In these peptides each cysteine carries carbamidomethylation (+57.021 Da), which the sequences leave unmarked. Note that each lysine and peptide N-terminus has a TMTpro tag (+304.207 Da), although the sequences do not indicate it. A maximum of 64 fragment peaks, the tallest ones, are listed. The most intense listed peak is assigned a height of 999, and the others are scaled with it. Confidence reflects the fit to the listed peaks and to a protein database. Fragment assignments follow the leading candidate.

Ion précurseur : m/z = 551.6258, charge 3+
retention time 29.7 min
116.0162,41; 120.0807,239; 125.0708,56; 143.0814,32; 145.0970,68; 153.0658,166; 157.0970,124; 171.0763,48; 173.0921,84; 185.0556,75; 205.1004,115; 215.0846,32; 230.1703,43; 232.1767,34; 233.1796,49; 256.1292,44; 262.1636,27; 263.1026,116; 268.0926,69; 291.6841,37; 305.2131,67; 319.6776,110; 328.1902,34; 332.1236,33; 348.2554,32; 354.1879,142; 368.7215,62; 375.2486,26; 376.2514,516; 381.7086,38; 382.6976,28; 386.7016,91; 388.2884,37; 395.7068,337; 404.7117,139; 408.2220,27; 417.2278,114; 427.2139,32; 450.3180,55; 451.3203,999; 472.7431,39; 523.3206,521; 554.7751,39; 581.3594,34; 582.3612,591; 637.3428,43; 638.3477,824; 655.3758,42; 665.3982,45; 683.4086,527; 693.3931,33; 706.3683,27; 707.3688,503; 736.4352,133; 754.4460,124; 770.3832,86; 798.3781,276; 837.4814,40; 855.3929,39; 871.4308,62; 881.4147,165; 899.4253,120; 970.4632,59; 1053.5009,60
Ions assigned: 451.32 = y1 +K; 582.36 = y2 +M; 291.68 = y2^2; 683.41 = y3 +T; 754.45 = y4 +A; 376.25 = b1 +A; 523.32 = b2 +F; 638.35 = b3 +D; 798.38 = b4 +C; 899.43 = b5 +T; 970.46 = b6 +A; 665.40 = y3-H2O; 736.44 = y4-H2O; 368.72 = y4-H2O^2; 837.48 = y5-H2O; 881.41 = b5-H2O; 1053.50 = b7-H2O; 348.26 = a1; 770.38 = a4; 871.43 = a5; 145.10 = int TA-CO; 173.09 = int TA; 263.10 = int FD; 120.08 = imm. F; 305.21 = intact tag
Sequence: AFDCTATMK
Match confidence: 99%
Mods: only the fixed ones
Elemental formula: C59[13C]14H119N13[15N]4O21S2
Theoretical neutral mass: 1651.8559 Da
Mass error: -0.2 ppm
Explained intensity: 66%
Cleavage: one end was not made by the enzyme

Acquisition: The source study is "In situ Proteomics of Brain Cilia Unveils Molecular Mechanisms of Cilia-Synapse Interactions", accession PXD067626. This sample is of Mus musculus origin. Sample details: extract: streptavidin-enriched biotinylated proteins; fraction: fraction 6. The proteins were cleaved with trypsin. How were the ions fragmented? By HCD.